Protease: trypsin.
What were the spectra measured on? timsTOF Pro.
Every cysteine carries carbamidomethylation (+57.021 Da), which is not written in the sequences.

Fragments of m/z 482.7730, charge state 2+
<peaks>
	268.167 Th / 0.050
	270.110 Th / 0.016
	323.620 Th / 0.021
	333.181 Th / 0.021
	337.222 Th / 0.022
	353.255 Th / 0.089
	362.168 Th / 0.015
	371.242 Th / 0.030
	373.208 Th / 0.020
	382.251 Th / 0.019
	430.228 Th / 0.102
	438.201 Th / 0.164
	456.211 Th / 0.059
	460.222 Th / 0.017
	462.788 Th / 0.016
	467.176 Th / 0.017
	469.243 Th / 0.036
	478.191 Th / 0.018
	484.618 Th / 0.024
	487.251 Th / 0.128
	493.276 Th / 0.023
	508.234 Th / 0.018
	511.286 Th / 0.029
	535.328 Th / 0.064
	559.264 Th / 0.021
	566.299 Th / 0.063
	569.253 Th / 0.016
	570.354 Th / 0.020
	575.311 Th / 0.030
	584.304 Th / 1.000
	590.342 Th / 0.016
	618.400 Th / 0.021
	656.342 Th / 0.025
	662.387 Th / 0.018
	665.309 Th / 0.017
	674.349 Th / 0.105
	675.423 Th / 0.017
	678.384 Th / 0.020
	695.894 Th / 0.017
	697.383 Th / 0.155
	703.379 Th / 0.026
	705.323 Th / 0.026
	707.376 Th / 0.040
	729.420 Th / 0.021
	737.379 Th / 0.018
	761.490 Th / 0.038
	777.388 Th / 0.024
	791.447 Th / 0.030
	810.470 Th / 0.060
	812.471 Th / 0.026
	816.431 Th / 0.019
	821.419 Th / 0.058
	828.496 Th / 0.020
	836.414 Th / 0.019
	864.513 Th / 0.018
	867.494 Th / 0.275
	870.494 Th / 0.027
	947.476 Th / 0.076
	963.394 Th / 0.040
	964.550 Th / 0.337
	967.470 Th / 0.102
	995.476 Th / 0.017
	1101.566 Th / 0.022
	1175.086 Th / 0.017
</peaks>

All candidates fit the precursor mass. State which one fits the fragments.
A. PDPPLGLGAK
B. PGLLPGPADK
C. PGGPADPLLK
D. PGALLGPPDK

B, which is PGLLPGPADK. Matched fragment ions of the b and y series: 1 for A, 9 for B, 2 for C and 2 for D.

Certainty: 0.99
Fragment matches: y3 = 333.181 | y4 = 430.228 | y5 = 487.251 | y6 = 584.304 | y7 = 697.383 | y8 = 810.470 | y9 = 867.494 | b3 = 268.167 | b6 = 535.328 | y5-H2O = 469.243 | y6-H2O = 566.299 | parent = 964.550 | internal PGPAD = 438.201